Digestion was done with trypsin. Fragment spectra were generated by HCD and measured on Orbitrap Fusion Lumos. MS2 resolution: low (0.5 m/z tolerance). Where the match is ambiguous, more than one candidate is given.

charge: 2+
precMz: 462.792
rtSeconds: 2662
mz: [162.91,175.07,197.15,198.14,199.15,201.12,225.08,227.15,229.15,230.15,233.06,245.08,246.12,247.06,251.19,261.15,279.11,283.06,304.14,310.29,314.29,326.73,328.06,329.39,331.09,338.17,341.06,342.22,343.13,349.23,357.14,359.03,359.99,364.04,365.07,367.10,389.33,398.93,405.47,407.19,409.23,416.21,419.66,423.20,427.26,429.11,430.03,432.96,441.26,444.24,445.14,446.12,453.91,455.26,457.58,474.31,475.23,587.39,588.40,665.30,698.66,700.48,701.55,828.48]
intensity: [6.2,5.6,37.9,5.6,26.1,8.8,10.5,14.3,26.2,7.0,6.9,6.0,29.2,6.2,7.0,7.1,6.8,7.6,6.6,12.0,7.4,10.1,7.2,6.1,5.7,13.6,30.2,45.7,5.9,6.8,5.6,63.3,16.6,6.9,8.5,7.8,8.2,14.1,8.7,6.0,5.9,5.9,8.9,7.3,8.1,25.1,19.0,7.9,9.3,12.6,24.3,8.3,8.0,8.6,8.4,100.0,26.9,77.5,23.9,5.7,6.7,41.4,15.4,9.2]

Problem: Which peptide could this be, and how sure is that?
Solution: {"[Gln->pyro-Glu]-QILIDLVK": 0.99}

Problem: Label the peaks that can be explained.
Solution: 197.15 is a2, 225.08 is b2, 229.15 is y2-NH3, 246.12 is y2, 310.29 is a3, 338.17 is b3, 342.22 is y3-NH3 or y6-H2O^2, 453.91 is precursor-H2O^2, 474.31 is y4, 475.23 is y4 13C, 587.39 is y5, 588.40 is y5 13C, 700.48 is y6, 701.55 is y6 13C

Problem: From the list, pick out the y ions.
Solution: y2, y4, y5 and y6.